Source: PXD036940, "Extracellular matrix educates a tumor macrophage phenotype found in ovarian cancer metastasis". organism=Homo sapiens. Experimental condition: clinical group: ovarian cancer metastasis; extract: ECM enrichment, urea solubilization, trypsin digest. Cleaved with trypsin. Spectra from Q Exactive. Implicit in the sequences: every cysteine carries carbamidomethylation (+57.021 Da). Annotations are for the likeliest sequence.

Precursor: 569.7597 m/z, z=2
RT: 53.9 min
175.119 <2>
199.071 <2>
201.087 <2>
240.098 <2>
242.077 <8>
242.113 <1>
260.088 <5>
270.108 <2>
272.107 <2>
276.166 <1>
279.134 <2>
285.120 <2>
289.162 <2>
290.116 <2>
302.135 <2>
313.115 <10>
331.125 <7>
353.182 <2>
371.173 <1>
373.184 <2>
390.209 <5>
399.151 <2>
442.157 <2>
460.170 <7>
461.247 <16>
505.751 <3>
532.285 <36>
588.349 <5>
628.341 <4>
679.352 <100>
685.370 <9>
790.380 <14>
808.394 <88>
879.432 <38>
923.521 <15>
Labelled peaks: 175.119 = y1 +R, 276.166 = y2 +T, 390.209 = y3 +N, 461.247 = y4 +A, 532.285 = y5 +A, 679.352 = y6 +F, 808.394 = y7 +E, 879.432 = y8 +A, 260.088 = b2 +[Carbamyl]-DT, 331.125 = b3 +A, 460.170 = b4 +E, 373.184 = y3-NH3, 790.380 = y7-H2O, 242.077 = b2-H2O, 313.115 = b3-H2O, 442.157 = b4-H2O, 201.087 = internal AE, 302.135 = internal TAE
First choice: [Carbamyl]-DTAEFAANTR - fair
Observed mass: 1137.505 Da